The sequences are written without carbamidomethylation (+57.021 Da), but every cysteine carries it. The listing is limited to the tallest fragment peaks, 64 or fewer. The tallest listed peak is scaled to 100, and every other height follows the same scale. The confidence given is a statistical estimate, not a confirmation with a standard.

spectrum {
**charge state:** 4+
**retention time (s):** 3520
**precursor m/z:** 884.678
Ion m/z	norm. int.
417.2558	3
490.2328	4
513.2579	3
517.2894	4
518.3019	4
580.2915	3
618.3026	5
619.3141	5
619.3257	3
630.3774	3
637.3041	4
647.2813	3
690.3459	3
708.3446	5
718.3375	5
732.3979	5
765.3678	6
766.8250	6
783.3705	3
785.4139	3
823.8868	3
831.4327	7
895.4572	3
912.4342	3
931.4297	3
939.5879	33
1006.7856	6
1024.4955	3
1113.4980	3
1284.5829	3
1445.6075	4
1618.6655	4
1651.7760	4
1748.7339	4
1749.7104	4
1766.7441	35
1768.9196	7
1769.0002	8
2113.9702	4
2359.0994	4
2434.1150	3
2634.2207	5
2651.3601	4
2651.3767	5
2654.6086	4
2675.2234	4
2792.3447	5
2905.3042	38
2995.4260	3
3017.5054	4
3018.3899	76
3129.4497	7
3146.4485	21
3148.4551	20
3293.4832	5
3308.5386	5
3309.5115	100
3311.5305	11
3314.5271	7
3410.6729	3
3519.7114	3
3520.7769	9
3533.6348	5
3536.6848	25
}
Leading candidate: IIYQIDDIQDVMRTESMISMEEYLSDKNR
Probability correct: 0.90
Other candidates: none
Modifications: none | Elemental formula: C150H243N39O53S3 | Calculated mass: 3534.6681 Da | Share of listed intensity explained: 47% | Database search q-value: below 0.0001 | Source protein: AsnC family transcriptional regulator (D1631_15395, A0A3M7TJD9) | Residues: 121-149 | Precursor neutral mass: 3534.683 Da | Stretches of unproven order: I8-Q9, D10-S19, M20-E21, S25-D26, K27-R29
Fragment matches: 3309.5115 [y27] | 3018.3899 [y25] | 2905.3042 [y24] | 3146.4485 [y26] | 3129.4497 [y26-NH3] | 1006.7856 [y25 3+] | 732.3979 [y6] | 619.3141 [y5] | 518.3019 [b4] | 2675.2234 [y22] | 417.2558 [y3] | 1284.5829 [y10] | 2434.1150 [y20] | 1024.4955 [y8] | 895.4572 [y7]
Likely co-fragmented peptide: FSSCGGGGGSFGAGGGFGSR (2+, m/z 883.37): 637.3041 [y7] | 708.3446 [y8] | 912.4342 [y10] | 1113.4980 [y13] | 1618.6655 [y19]

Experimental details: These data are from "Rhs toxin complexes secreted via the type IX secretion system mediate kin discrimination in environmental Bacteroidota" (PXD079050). Source organism: Chryseobacterium nematophagum. Sample conditions: material: culture supernatant (secreted proteins); time: overnight culture; extract: TCA precipitation. The sample was digested using trypsin. These spectra were measured on timsTOF HT.